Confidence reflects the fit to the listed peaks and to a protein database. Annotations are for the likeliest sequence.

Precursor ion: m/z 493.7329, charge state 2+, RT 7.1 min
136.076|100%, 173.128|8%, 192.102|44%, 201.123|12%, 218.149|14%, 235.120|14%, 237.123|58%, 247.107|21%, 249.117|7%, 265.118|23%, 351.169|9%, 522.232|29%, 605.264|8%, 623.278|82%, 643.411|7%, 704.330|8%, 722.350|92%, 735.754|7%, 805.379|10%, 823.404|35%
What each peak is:
  136.08 imm Y
  722.35 y7
  623.28 y6
  237.12 a2
  823.40 y8
  522.23 y5
  265.12 b2
  247.11 b2-H2O
  201.12 int. TV
  805.38 y8-H2O
  351.17 y3
  173.13 int. TV-CO
  605.26 y6-H2O
  704.33 y7-H2O
Candidate sequences: {"YTVTGNTCK": "99%"}
Modifications: none
Elemental formula: C41H67N11O15S
Error: -2.7 ppm
Protein's organism: Eubacterium maltosivorans
Observed mass: 985.451 Da
Stretches of unproven order: G5-N6, T7-K9

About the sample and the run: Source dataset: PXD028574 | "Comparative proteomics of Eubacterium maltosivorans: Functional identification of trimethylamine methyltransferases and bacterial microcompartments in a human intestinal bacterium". Material from Eubacterium maltosivorans was analysed. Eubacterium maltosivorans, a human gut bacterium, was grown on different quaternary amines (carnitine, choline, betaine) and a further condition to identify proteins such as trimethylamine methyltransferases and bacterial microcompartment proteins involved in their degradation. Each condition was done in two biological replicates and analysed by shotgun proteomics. Sample conditions: material: cells; medium: basal medium with 2.5 g/L peptone and 2.5 g/L yeast extract; time: late exponential phase. Digestion enzyme: trypsin. Acquired on Orbitrap Exploris 480 with HCD.